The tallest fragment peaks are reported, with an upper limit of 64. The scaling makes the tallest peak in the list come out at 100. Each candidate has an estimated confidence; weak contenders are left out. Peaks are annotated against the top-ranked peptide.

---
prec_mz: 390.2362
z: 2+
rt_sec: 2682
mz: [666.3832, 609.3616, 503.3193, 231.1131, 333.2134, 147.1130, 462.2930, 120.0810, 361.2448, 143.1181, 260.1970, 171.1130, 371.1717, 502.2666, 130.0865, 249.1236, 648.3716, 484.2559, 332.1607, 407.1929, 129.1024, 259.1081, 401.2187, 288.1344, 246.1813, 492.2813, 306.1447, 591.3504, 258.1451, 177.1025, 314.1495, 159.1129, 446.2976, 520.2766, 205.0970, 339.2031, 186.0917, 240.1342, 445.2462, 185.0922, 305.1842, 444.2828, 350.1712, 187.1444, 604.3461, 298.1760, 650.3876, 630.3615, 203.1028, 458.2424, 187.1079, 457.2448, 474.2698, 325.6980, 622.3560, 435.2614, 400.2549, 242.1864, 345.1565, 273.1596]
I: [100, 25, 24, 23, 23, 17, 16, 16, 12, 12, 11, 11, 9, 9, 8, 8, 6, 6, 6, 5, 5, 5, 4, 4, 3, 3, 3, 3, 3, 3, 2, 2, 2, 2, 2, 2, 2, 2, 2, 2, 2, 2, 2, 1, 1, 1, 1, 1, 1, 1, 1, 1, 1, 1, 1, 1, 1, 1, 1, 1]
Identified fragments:
666.3832: y(6)
609.3616: y(5)
231.1131: internal-FT-H2O
147.1130: y(1)
462.2930: y(4)
120.0810: immonium F
361.2448: y(3)
143.1181: a(2)
260.1970: y(2)
171.1130: b(2)
502.2666: b(5)-H2O
130.0865: y(1)-NH3
249.1236: internal-FT
648.3716: y(6)-H2O
332.1607: internal-FTT-H2O
407.1929: internal-GFTT
129.1024: y(1)-H2O
401.2187: b(4)-H2O
288.1344: internal-GFT-H2O
492.2813: a(5)
306.1447: internal-GFT
591.3504: y(5)-H2O
177.1025: internal-GF-CO
520.2766: b(5)
205.0970: internal-GF
185.0922: internal-TT-H2O
305.1842: y(5)²⁺
444.2828: y(4)-H2O
350.1712: internal-FTT
203.1028: internal-TT
242.1864: y(2)-H2O
Ranking:
- LGFTTIK | 99%
Mods: none; Monoisotopic mass: 778.4589 Da; Error: -1.3 ppm; Matched intensity: 75%; Protein match: SnoaL-like domain-containing protein (cbdbA50, A0A916NU29); Location: 75-81; Organism: Dehalococcoides mccartyi; Order taken from the database: none

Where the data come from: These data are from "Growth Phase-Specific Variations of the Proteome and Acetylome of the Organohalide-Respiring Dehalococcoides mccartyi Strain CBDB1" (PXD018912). The sample was taken from Dehalococcoides mccartyi CBDB1. Sample details: strain: CBDB1; material: cells; medium: carbonate-buffered synthetic medium with acetate, hydrogen and 1,2,3-trichlorobenzene. The proteins were cleaved with trypsin.